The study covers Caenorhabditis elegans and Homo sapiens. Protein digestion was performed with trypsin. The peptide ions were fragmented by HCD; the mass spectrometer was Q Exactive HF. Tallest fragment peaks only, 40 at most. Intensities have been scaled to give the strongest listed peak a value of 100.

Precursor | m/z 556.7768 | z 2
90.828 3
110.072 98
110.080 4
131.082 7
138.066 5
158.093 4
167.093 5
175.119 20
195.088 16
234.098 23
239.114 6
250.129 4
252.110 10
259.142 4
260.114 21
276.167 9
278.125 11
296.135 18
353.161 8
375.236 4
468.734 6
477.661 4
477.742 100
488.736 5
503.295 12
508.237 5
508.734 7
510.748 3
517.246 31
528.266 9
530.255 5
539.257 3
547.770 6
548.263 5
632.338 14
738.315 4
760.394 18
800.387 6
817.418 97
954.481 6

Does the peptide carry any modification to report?
No, there is none to report.

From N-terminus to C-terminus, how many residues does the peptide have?
10 residues long.

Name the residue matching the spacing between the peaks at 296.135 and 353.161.
The difference is 57.026, which corresponds to glycine (G), residue mass 57.021.

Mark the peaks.
175.119 y1 +R, 276.167 y2 +T, 375.236 y3 +V, 503.295 y4 +Q, 632.338 y5 +E, 760.394 y6 +Q, 817.418 y7 +G, 954.481 y8 +H, 477.742 y8^2, 528.266 y9^2 +T, 296.135 b3 +GTH, 353.161 b4 +G, 738.315 b7 +QEQ, 158.093 y1-NH3, 259.142 y2-NH3, 800.387 y7-NH3, 468.734 y8-H2O^2, 278.125 b3-H2O, 131.082 a2, 547.770 prec-H2O^2, 548.263 prec-NH3^2, 167.093 int. HG-CO, 195.088 int. HG, 239.114 int. TH, 110.072 immonium H

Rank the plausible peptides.
GTHGQEQVTR
P(correct): 99%
Also possible: none

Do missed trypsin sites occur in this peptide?
No missed cleavages.